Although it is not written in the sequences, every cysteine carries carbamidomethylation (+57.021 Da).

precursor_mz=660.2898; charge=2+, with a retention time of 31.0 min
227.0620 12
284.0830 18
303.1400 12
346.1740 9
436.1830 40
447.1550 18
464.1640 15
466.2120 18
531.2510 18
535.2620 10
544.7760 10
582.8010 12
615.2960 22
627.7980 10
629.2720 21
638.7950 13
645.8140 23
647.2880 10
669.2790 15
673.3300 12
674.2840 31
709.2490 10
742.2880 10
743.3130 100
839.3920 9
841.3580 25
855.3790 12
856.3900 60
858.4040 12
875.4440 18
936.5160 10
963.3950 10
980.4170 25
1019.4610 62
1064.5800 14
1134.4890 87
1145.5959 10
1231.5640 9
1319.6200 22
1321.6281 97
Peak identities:
mz,ion
447.1550,b4-NH3
466.2120,y3
629.2720,y4
674.2840,b6-NH3
743.3130,y5
856.3900,y6
1019.4610,y7
1134.4890,y8
Likeliest peptide: GQDYINYYFH
P(correct): 99%
Lower-ranked matches: n/a
PTMs: none
Elemental formula: C63H78N14O18
Calculated monoisotopic mass: 1318.5619 Da
Matched intensity: 42%
Bond coverage: 6 of 9
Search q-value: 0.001
From protein: UBX domain-containing protein (PDIGIT_LOCUS14902, A0A9W4UVY5)
Precursor neutral mass: 1318.565 Da
Peptide ends: one end was not made by the enzyme
Residues whose order the peaks leave open: G1-Q2, Y8-H10

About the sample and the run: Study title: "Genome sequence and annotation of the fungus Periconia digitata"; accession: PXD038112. Taxon: Periconia digitata. Sample conditions: strain: Y3 (CNCM I-4278); material: mycelium. Digestion of the proteins employed trypsin. Data acquired on timsTOF Pro.